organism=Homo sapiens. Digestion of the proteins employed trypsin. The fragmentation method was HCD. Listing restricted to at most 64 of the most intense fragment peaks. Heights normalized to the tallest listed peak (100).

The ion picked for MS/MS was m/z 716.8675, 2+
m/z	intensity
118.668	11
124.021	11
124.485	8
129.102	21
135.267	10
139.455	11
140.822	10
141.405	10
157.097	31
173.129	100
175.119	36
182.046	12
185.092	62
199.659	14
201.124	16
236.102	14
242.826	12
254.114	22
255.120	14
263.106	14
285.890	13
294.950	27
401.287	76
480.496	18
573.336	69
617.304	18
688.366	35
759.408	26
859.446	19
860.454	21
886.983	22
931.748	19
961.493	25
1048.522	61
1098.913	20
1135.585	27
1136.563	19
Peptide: SLPSSTTADGN[+0.9840]ILR
Estimated confidence: 0.99
Mods: deamidation on N11
Elemental formula: C59H101N17O24
Theoretical neutral mass: 1431.7205 Da
Intensity explained: 58%
Protein match: PABIR family member 1 (PABIR3, Q6P4D5)
Taxon: Homo sapiens
Order not fixed by the main ion series: S1-L2, P3-S4, G10-N11
Peak identities:
| m/z | ion |
|---|---|
| 157.097 | internal PS-CO |
| 173.129 | a2 |
| 175.119 | y1 |
| 185.092 | internal PS |
| 201.124 | b2 |
| 401.287 | y3 |
| 573.336 | y5 |
| 688.366 | y6 |
| 759.408 | y7 |
| 860.454 | y8 |
| 961.493 | y9 |
| 1048.522 | y10 |